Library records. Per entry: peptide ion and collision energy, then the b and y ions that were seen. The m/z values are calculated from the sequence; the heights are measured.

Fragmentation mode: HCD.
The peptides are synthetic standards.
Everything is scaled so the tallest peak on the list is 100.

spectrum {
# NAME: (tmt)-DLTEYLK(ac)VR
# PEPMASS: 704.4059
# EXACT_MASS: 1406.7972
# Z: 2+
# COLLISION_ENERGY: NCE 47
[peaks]
175.119/85 <y1>
274.187/14 <y2>
345.197/100 <b1>
444.293/10 <y3>
458.281/28 <b2>
557.377/8 <y4>
559.329/27 <b3>
688.371/85 <b4>
720.440/20 <y5>
849.483/6 <y6>
851.435/40 <b5>
950.531/7 <y7>
964.519/11 <b6>
1063.615/20 <y8>
1134.624/1 <b7>
}

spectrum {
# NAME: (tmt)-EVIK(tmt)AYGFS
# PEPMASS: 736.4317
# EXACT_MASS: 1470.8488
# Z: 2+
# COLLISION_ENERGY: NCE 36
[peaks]
253.118/4 <y2>
359.213/73 <b1>
458.281/73 <b2>
464.815/55 <b4 2+>
500.334/81 <b5 2+>
571.365/59 <b3>
581.865/79 <b6 2+>
610.376/100 <b7 2+>
683.910/48 <b8 2+>
901.498/42 <y6>
928.623/9 <b4>
1014.582/27 <y7>
1113.651/31 <y8>
1219.745/3 <b7>
}

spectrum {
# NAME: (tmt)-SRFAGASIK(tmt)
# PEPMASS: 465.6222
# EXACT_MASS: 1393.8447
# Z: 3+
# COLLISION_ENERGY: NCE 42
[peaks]
237.155/23 <b2 2+>
310.690/3 <b3 2+>
317.202/8 <b1>
374.719/9 <b5 2+>
376.276/100 <y1>
410.237/7 <b6 2+>
453.753/25 <b7 2+>
473.303/5 <b2>
489.360/26 <y2>
510.295/3 <b8 2+>
576.392/33 <y3>
620.372/25 <b3>
647.429/9 <y4>
704.450/19 <y5>
748.430/7 <b5>
775.488/9 <y6>
819.467/5 <b6>
906.500/12 <b7>
922.556/5 <y7>
1019.584/3 <b8>
}

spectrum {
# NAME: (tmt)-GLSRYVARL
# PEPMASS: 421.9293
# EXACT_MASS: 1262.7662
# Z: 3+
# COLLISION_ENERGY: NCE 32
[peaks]
132.102/17 <y1>
229.658/4 <y4 2+>
287.192/27 <b1>
288.203/10 <y2>
311.190/6 <y5 2+>
322.208/100 <b4 2+>
359.240/79 <y3>
389.240/6 <y6 2+>
400.276/77 <b2>
403.740/25 <b5 2+>
432.756/12 <y7 2+>
453.274/44 <b6 2+>
458.309/77 <y4>
487.308/33 <b3>
488.793/63 <b7 2+>
489.298/40 <y8 2+>
621.372/58 <y5>
}

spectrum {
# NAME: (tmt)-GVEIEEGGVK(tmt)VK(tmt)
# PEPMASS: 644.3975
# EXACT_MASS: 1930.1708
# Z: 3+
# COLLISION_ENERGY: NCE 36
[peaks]
287.192/38 <b1>
376.276/82 <y1>
386.260/42 <b2>
416.805/34 <y3 2+>
466.339/15 <y4 2+>
475.344/43 <y2>
494.850/22 <y5 2+>
515.303/79 <b3>
523.360/100 <y6 2+>
587.882/53 <y7 2+>
628.387/34 <b4>
652.403/27 <y8 2+>
708.945/40 <y9 2+>
728.924/46 <b10 2+>
757.429/40 <b5>
773.466/30 <y10 2+>
778.458/24 <b11 2+>
823.000/12 <y11 2+>
832.602/19 <y3>
886.472/32 <b6>
931.670/3 <y4>
943.493/9 <b7>
988.692/5 <y5>
1000.515/19 <b8>
1045.713/16 <y6>
1099.583/13 <b9>
1174.756/9 <y7>
1303.799/11 <y8>
1416.883/4 <y9>
1545.925/6 <y10>
}